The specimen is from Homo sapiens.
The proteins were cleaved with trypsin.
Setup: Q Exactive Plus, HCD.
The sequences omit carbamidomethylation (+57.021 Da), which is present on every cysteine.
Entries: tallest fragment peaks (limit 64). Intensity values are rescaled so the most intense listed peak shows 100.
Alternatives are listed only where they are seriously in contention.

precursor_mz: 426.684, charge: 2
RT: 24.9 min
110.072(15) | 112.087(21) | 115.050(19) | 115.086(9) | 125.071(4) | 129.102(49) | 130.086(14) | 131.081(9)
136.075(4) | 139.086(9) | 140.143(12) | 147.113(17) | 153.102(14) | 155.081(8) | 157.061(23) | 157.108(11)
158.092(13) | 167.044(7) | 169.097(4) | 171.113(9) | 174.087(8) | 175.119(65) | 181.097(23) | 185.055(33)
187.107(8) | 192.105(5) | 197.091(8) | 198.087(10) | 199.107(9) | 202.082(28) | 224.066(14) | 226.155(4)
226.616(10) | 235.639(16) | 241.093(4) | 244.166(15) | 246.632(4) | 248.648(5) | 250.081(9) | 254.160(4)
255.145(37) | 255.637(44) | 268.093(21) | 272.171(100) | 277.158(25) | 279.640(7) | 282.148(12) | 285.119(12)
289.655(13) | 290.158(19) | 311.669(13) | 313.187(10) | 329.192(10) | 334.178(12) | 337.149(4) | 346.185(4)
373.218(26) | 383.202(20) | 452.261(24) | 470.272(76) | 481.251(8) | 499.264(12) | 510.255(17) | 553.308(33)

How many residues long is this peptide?
Number of residues: 7.

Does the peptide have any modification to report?
Reportable modification: yes; phosphorylation on T3.

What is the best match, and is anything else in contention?
SNT(ph)PTPR
Assignment confidence: 99%

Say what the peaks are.
| m/z | ion |
|---|---|
| 175.12 | y(1) |
| 272.17 | y(2) |
| 373.22 | y(3) |
| 470.27 | y(4) |
| 235.64 | y(4)^2+ |
| 202.08 | b(2) |
| 157.11 | y(1)-H2O |
| 158.09 | y(1)-NH3 |
| 254.16 | y(2)-H2O |
| 255.15 | y(2)-NH3 |
| 452.26 | y(4)-H2O |
| 553.31 | y(5)-H3PO4 |
| 277.16 | y(5)-H3PO4^2+ |
| 334.18 | y(6)-H3PO4^2+ |
| 185.06 | b(2)-NH3 |
| 285.12 | b(3)-H3PO4 |
| 174.09 | a(2) |
| 171.11 | internal PT-CO |
| 181.10 | internal PT-H2O |
| 199.11 | internal PT |
| 112.09 | imm. R-NH3 |

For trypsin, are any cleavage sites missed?
No site was missed.

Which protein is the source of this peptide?
Transducin-like enhancer protein 3 (TLE3, Q04726), residues 317 to 323; number of other genes with the same peptide: 1.

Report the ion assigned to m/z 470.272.
The signal at m/z 470.272 is annotated y(4): the last 4 residues (PTPR), charge 1+.